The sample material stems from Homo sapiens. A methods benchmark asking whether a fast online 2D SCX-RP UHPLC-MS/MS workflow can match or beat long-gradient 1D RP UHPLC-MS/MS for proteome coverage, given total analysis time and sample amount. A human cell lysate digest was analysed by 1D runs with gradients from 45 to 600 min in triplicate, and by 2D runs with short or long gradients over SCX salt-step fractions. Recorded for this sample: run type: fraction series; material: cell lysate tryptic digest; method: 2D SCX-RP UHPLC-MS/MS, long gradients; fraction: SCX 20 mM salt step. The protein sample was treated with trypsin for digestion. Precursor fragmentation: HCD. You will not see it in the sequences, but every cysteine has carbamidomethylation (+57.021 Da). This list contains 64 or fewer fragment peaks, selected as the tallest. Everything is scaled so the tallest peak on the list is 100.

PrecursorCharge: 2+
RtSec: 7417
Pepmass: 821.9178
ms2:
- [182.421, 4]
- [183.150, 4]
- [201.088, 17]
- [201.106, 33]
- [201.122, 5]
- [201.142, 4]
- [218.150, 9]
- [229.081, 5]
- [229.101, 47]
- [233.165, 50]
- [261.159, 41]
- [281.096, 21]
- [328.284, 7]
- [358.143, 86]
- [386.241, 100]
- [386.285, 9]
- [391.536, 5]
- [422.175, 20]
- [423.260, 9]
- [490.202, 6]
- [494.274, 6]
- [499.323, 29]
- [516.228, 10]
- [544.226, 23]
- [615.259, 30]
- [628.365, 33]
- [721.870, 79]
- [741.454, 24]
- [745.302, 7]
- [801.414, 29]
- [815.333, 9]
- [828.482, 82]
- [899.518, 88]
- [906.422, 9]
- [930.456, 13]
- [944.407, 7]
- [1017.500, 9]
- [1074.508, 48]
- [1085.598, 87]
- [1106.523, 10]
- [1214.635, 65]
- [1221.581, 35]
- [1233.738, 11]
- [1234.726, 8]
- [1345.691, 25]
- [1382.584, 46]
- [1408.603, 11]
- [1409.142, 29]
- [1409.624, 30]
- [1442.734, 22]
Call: AEPMQ[Deamidated]WASLELPAAK
Match probability: 99%
Competing matches: none in contention
PTMs: deamidation on Q5
Elemental formula: C74H115N17O23S
Explained intensity: 64%
Source protein: Cysteine and histidine-rich domain-containing protein 1 (CHORDC1, Q9UHD1)
Organism: Homo sapiens
Order taken from the database: A1-E2, P12-A13, A14-K15
Ions assigned: y(2) +AK 218.150, y(4) +PA 386.241, y(5) +L 499.323, y(6) +E 628.365, y(7) +L 741.454, y(8) +S 828.482, y(9) +A 899.518, y(10) +W 1085.598, y(11) +Q[Deamidated] 1214.635, y(12) +M 1345.691, y(13) +P 1442.734, y(13)++ 721.870, b(2) +AE 201.088, b(7) 815.333, y(2)-NH3 201.122, int(PM-CO) 201.106, int(PM) 229.101, int(EPM) 358.143, int(PMQ[Deamidated]W) 544.226, int(PMQ[Deamidated]WA) 615.259